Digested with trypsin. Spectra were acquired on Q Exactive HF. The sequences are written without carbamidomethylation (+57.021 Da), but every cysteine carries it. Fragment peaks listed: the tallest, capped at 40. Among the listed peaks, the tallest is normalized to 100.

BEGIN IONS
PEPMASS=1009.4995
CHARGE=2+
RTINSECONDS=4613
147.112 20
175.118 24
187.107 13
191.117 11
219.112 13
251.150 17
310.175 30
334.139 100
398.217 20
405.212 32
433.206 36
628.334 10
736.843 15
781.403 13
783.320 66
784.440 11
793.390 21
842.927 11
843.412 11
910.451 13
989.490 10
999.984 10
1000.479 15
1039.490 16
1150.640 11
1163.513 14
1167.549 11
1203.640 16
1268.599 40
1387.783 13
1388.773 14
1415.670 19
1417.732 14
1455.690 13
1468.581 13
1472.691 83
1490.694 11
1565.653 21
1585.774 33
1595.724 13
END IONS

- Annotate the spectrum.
  147.112 y1 +K, 310.175 y2 +Y, 781.403 y6, 910.451 y7 +E, 1039.490 y8 +E, 1167.549 y9 +Q, 1268.599 y10 +T, 1415.670 y11 +F, 1472.691 y12 +G, 736.843 y12^2+, 1585.774 y13 +L, 793.390 y13^2+, 842.927 y14^2+ +V, 219.112 b2 +AF, 334.139 b3 +D, 433.206 b4 +V, 1595.724 b14, 191.117 a2, 405.212 a4, 1000.479 p-H2O^2+

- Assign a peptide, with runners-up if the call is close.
  AFDVLGFTQEEKDDIYK
Confidence: probable, 90%
Alternative assignments: none

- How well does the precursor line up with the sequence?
  The theoretical m/z is 1009.4913, which gives an error of +8.1 ppm.